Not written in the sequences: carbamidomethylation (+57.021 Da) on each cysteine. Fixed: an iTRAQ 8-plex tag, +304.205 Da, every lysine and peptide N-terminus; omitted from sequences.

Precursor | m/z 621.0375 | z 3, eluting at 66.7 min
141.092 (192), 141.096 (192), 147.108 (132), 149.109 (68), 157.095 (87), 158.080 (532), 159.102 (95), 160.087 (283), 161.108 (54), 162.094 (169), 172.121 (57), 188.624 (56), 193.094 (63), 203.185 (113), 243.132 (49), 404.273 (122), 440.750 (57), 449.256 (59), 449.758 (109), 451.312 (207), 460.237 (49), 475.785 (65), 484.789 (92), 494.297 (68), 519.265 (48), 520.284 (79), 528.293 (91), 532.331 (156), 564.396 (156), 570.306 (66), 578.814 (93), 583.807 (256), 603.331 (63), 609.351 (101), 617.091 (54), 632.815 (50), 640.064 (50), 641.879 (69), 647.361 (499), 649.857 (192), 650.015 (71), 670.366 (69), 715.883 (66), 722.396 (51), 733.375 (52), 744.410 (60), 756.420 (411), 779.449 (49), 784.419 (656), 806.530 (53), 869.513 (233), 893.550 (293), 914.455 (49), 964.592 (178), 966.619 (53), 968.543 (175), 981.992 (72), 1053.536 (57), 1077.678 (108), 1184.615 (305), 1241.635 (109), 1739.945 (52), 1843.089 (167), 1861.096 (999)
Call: VQDHIASELLK 99%
Modifications: only the fixed ones
Monoisotopic mass: 1860.0930 Da
Precursor mass error: -1.3 ppm
Cleavages seen: 10 of 10
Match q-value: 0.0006
Organism: Mus musculus
Neutral mass: 1860.091 Da
Residues whose order the peaks leave open: none
Fragment assignments:
141.092 192 ?
141.096 192 ?
147.108 132 ?
149.109 68 ?
157.095 87 ?
158.080 532 ?
159.102 95 ?
160.087 283 ?
161.108 54 ?
162.094 169 ?
172.121 57 ?
188.624 56 ?
193.094 63 ?
203.185 113 ?
243.132 49 ?
404.273 122 b1
440.750 57 b5-NH3 2+
449.256 59 b5 2+
449.758 109 ?
451.312 207 y1
460.237 49 ?
475.785 65 ?
484.789 92 ?
494.297 68 ?
519.265 48 ?
520.284 79 ?
528.293 91 b7 2+
532.331 156 b2
564.396 156 y2
570.306 66 ?
578.814 93 ?
583.807 256 b8-H2O 2+
603.331 63 ?
609.351 101 ?
617.091 54 ?
632.815 50 ?
640.064 50 ?
641.879 69 ?
647.361 499 b3
649.857 192 ?
650.015 71 ?
670.366 69 ?
715.883 66 ?
722.396 51 ?
733.375 52 ?
744.410 60 ?
756.420 411 a4
779.449 49 ?
784.419 656 b4
806.530 53 y4
869.513 233 ?
893.550 293 y5
914.455 49 ?
964.592 178 y6
966.619 53 ?
968.543 175 b6
981.992 72 ?
1053.536 57 ?
1077.678 108 y7
1184.615 305 b8
1241.635 109 ?
1739.945 52 ?
1843.089 167 ?
1861.096 999 parent

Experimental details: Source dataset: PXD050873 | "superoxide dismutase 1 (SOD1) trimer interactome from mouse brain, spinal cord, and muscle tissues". Organism: Mus musculus. Proteolysis: trypsin. Source instrument: 5800 TOF/TOF.